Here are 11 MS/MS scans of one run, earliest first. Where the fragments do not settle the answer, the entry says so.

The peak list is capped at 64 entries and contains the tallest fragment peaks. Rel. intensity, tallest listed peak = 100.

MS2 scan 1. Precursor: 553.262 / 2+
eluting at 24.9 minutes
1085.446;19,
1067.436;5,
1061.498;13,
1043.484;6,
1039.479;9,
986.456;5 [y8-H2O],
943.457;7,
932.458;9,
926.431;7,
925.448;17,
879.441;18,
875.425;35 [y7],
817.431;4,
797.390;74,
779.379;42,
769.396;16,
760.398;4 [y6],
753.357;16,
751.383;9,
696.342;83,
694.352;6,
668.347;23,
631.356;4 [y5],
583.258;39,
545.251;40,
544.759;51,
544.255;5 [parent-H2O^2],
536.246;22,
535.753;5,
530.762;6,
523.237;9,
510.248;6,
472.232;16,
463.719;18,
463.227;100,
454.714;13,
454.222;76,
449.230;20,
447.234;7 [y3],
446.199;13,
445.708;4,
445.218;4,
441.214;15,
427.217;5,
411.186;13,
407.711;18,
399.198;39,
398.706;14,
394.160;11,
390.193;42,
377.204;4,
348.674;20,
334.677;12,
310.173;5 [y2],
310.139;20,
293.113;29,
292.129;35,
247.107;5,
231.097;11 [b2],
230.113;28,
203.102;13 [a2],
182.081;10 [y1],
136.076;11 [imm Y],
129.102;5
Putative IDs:
- TEDEAIHKY (prob. 90%)
Likely also present: SSDRHLTQY (2+, m/z 553.77): y2 310.139, y3 411.186, b4 446.199, b5 583.258, b6 696.342, b7 797.390, y6 817.431, b8 925.448, y7 932.458

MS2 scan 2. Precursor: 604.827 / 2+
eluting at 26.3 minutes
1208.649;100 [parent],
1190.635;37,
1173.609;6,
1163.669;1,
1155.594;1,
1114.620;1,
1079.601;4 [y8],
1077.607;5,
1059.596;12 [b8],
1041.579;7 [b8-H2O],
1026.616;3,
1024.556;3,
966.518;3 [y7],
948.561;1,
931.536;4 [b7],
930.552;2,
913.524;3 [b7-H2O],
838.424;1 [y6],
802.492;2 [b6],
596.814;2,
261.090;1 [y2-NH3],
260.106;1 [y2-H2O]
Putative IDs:
- ELKRKFEQM (prob. 99%)

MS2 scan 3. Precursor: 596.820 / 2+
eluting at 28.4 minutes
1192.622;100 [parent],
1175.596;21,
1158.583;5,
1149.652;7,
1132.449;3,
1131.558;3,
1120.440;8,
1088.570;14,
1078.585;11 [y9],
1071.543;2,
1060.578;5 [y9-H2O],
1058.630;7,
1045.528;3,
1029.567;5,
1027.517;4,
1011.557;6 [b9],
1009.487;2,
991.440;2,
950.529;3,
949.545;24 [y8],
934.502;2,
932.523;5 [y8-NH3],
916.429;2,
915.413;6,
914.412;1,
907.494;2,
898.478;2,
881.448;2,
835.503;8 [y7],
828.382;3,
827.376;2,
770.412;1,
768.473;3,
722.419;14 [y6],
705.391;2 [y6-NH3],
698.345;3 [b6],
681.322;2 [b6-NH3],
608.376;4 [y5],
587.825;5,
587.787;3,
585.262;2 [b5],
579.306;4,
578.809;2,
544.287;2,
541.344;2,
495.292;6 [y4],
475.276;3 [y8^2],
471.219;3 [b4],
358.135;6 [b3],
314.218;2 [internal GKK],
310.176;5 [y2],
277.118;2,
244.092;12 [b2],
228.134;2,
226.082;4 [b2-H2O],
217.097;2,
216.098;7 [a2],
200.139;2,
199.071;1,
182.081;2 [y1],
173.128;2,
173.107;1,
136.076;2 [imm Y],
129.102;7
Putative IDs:
- NENINLGKKY (prob. 99%)

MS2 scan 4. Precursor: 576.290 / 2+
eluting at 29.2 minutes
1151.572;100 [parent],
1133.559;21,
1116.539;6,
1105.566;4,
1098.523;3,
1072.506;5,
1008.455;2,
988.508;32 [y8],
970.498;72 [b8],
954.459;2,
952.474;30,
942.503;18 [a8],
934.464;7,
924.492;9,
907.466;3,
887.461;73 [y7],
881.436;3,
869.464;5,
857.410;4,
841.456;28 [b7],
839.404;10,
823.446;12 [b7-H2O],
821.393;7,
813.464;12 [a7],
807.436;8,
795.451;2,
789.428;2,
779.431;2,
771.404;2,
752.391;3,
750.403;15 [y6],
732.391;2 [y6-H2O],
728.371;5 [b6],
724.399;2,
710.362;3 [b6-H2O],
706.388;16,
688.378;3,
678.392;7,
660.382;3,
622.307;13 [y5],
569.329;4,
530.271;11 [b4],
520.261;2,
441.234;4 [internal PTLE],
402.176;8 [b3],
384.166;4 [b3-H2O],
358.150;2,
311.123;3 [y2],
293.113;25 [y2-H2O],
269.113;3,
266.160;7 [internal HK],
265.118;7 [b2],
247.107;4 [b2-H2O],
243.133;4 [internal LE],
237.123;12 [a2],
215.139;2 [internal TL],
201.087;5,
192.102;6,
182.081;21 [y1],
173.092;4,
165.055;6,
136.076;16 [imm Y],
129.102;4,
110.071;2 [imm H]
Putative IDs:
- YTHKPTLEY (prob. 99%)

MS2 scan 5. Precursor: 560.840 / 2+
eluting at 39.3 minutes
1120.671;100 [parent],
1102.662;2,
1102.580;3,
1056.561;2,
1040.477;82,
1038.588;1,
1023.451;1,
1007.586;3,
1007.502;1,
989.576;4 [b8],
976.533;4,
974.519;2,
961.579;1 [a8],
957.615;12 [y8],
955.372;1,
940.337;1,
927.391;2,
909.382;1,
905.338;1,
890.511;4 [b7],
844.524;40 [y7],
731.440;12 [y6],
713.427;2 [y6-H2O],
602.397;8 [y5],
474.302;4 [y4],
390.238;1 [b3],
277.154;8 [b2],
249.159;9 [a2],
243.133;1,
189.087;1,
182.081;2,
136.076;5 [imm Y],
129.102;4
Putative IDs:
- YLLEKSRVL (prob. 65%)
- YLLEKSRVI (prob. 30%)
- YLLEKSRLV (prob. 5%)

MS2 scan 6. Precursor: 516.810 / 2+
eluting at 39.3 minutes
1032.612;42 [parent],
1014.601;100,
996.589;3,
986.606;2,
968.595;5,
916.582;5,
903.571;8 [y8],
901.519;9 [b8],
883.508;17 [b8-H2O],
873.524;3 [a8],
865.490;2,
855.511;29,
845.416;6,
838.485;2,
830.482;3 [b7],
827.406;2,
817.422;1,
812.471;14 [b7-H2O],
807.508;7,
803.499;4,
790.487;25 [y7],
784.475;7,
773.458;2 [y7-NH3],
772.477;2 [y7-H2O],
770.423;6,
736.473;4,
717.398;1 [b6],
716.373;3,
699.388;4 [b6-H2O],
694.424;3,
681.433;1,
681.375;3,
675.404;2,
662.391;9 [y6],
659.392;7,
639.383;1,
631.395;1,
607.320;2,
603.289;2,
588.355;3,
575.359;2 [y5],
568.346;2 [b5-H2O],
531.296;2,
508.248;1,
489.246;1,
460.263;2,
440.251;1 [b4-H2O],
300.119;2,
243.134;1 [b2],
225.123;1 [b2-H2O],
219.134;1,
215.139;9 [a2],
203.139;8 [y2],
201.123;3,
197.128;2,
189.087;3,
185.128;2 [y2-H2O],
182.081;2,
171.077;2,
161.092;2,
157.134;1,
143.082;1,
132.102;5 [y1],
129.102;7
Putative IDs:
- EIKSKMLAL (prob. 99%)
Likely also present: STELNHLGY (2+, m/z 517.25): y1 182.081, b2 189.087, y4 489.246, y5 603.289, y6 716.373, y7 845.416

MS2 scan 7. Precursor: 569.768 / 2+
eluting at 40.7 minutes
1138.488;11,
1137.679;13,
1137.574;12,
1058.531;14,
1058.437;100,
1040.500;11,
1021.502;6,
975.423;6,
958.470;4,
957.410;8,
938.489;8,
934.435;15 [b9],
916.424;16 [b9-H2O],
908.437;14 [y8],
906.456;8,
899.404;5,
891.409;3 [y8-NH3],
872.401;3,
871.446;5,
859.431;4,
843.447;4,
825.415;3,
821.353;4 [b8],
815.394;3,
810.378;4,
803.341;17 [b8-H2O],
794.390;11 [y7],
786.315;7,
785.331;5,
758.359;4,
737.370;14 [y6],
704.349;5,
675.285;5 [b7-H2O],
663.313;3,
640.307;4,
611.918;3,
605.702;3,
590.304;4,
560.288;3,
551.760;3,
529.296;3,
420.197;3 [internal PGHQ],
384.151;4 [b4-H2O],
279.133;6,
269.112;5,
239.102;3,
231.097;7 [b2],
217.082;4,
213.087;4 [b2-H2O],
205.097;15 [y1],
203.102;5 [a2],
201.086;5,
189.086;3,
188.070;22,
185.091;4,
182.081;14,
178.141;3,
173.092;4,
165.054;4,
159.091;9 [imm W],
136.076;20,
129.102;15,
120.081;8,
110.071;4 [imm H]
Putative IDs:
- ETNGPGHQLW (prob. 99%)

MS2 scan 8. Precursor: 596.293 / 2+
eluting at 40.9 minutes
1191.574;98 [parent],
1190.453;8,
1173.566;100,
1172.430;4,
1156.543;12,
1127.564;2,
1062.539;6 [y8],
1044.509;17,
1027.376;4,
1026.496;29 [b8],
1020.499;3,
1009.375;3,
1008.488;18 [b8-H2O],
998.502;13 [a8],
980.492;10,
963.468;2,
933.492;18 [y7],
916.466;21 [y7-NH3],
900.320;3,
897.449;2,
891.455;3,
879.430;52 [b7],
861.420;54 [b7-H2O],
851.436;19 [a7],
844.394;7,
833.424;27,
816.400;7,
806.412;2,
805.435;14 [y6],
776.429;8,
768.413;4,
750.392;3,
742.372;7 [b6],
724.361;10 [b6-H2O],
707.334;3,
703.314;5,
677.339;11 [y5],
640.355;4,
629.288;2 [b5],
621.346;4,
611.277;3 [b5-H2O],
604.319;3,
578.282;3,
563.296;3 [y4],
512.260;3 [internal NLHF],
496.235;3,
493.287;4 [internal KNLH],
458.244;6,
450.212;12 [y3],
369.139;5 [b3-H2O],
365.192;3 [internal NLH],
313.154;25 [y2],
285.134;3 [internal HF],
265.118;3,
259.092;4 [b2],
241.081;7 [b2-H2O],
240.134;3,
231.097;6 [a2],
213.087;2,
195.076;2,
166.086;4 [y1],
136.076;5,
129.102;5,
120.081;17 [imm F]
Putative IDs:
- EEQKNLHFF (prob. 99%)

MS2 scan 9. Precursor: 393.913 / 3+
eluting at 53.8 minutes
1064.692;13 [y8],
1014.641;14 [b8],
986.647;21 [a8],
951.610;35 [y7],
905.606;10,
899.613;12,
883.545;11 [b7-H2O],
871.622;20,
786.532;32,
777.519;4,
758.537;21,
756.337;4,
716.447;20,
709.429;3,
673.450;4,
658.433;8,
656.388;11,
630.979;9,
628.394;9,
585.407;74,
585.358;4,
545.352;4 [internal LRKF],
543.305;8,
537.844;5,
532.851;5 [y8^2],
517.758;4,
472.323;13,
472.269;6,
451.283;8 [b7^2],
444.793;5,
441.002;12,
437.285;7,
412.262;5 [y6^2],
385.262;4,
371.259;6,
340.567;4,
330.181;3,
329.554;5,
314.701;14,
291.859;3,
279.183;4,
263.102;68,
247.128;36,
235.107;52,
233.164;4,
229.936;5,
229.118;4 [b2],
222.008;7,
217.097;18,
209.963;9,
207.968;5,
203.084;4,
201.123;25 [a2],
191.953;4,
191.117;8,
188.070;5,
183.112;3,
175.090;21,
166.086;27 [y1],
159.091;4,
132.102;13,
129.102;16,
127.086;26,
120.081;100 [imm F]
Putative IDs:
- DLKLRKFIF (prob. 99%)

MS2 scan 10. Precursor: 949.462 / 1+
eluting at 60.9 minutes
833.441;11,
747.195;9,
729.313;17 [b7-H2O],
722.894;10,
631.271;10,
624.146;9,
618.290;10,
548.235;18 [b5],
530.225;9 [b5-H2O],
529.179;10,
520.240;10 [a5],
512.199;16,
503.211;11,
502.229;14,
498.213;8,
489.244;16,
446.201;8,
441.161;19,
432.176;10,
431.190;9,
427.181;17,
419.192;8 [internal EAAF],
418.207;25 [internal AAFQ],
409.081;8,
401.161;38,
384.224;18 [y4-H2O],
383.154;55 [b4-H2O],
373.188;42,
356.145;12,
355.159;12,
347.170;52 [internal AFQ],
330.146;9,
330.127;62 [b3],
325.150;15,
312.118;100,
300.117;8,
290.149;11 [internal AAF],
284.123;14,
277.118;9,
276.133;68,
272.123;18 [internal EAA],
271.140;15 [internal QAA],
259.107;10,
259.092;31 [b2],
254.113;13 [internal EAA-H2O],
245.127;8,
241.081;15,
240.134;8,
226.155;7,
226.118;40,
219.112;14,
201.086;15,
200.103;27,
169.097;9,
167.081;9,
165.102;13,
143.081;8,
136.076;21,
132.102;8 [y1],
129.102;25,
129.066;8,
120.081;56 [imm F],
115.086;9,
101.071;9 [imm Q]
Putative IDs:
- EEAAFQAAL (prob. 99%)

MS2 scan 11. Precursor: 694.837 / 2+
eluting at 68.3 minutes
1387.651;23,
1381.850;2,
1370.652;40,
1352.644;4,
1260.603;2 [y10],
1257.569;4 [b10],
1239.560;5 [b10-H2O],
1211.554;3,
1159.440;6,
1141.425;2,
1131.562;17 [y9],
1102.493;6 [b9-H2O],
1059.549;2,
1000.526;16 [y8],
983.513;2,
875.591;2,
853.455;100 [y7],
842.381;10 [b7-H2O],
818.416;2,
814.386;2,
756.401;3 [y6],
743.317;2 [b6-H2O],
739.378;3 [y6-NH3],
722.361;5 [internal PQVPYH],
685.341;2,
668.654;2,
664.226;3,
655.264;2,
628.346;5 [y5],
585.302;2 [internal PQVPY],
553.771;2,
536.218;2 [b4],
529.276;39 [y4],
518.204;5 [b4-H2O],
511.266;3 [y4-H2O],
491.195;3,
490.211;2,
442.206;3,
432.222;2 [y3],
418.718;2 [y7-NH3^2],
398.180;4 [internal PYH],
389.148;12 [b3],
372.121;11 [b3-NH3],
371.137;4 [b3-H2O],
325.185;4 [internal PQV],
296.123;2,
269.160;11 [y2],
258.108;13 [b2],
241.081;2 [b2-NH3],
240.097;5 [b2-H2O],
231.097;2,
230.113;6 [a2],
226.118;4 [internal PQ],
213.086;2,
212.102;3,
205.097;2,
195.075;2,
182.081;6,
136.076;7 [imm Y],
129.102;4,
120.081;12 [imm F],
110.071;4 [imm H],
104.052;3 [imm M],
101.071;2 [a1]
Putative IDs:
- QEMFPQVPYHL (prob. 99%)

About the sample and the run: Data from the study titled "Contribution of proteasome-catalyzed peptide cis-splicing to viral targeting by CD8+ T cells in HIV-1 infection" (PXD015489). The analysed material came from Homo sapiens. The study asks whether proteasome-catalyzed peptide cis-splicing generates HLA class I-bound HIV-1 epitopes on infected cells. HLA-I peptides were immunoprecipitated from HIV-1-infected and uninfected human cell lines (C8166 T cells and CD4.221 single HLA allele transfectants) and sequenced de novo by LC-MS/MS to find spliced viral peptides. Cells lysed, HLA-I complexes immunoprecipitated with W6/32, peptides acid-eluted, RP-HPLC fractionated (odd/even pools without beta2-microglobulin), label-free LC-MS/MS on Orbitrap Fusion Lumos with de novo sequencing. The sample: strain: C8166; material: T cell line cells; treatment: uninfected; extract: HLA class I-bound peptides (W6/32 immunoprecipitation). No protease digestion was performed before the peptides were measured. Recorded on Orbitrap Fusion Lumos.